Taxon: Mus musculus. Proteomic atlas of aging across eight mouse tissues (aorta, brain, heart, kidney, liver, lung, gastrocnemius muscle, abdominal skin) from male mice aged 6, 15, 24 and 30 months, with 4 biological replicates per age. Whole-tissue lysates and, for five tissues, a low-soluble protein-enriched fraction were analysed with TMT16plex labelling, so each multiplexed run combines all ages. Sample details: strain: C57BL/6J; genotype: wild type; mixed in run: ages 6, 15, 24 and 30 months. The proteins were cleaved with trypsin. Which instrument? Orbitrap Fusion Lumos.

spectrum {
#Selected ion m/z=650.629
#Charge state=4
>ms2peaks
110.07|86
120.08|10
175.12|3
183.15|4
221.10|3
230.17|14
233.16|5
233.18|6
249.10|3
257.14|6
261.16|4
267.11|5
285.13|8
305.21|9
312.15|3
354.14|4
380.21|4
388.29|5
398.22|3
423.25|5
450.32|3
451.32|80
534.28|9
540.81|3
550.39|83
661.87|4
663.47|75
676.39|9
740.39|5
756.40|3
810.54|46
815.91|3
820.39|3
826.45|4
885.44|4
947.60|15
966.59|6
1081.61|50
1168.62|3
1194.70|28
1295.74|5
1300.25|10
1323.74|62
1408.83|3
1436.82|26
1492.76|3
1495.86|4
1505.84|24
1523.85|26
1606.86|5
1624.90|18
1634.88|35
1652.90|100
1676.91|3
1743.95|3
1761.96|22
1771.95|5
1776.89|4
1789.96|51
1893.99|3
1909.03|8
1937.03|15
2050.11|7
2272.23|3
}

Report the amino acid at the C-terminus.
Lysine [K].

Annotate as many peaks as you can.
451.32 (y1 +K[TMTpro]), 550.39 (y2 +V), 663.47 (y3 +L), 810.54 (y4 +F), 947.60 (y5 +H), 534.28 (b2 +[TMTpro]-ND), 966.59 (b3 +K[TMTpro]), 1081.61 (b4 +D), 1194.70 (b5 +I), 1323.74 (b6 +E), 1436.82 (b7 +L), 1523.85 (b8 +S), 1652.90 (b9 +E), 1789.96 (b10 +H), 1937.03 (b11 +F), 2050.11 (b12 +L), 1505.84 (b8-H2O), 1634.88 (b9-H2O), 1771.95 (b10-H2O), 1295.74 (a6), 1408.83 (a7), 1495.86 (a8), 1624.90 (a9), 1761.96 (a10), 1909.03 (a11), 1300.25 (p^2), 233.16 (FL-CO internal), 249.10 (EH-H2O internal), 257.14 (HF-CO internal), 261.16 (FL internal), 267.11 (EH internal), 285.13 (HF internal), 354.14 (SEH internal), 398.22 (HFL internal), 110.07 (imm. H), 120.08 (imm. F), 305.21 (tag ion)

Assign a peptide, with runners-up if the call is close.
#1 [TMTpro]-NDK[TMTpro]DIELSEHFLVK[TMTpro] (confidence 99%)

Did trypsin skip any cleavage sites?
1 missed: after K3.

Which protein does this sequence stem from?
Myomesin 2 (Myom2, Q14BI5), residues 1381 to 1394.

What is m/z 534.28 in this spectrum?
The ion b2 gives the peak at m/z 534.28; it corresponds to the first 2 residues (ND), charge 1+.